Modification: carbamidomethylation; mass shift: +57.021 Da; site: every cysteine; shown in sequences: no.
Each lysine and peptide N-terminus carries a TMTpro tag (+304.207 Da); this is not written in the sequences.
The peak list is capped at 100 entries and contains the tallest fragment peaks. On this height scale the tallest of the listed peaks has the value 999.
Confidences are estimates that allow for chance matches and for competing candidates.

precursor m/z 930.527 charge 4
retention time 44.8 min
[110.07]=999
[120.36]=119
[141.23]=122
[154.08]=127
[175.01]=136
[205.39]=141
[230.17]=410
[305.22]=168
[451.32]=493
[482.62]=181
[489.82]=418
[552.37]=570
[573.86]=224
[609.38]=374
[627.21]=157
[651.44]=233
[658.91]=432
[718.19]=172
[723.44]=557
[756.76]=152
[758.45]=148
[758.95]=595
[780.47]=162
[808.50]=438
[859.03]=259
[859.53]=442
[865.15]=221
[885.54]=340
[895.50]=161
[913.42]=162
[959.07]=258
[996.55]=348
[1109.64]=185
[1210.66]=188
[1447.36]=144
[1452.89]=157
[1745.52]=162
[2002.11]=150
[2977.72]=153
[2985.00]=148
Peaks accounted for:
* 451.32 = y1
* 552.37 = y2
* 651.44 = y3
* 780.47 = y4
* 895.50 = y5
* 996.55 = y6
* 1109.64 = y7
* 489.82 = b4 2+
* 573.86 = b6 2+
* 609.38 = b7 2+
* 658.91 = b8 2+
* 723.44 = b9 2+
* 758.95 = b10 2+
* 808.50 = b11 2+
* 756.76 = b18 3+
* 885.54 = b13-H2O 2+
* 110.07 = imm. H
* 305.22 = tag ion
Assignment: GSPKPAAVEAVTAAGSQHIQTLTDEVTK
Certainty: 99%
Other contenders: none found
Share of listed intensity explained: 62%
Bond coverage: 15 of 27
Protein match: Methionine--tRNA ligase, cytoplasmic (Mars1, Q68FL6)
Position in protein: 826-853
Taxon: Mus musculus
Neutral mass: 3718.079 Da
Residues the ladder does not order: G1-K4, P5-A6, T12-H18, I19-T21

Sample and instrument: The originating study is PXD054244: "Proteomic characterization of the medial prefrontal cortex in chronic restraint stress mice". Source organism: Mus musculus. The sample: material: medial prefrontal cortex. Proteins were digested with trypsin. Acquisition instrument: Orbitrap Fusion Lumos.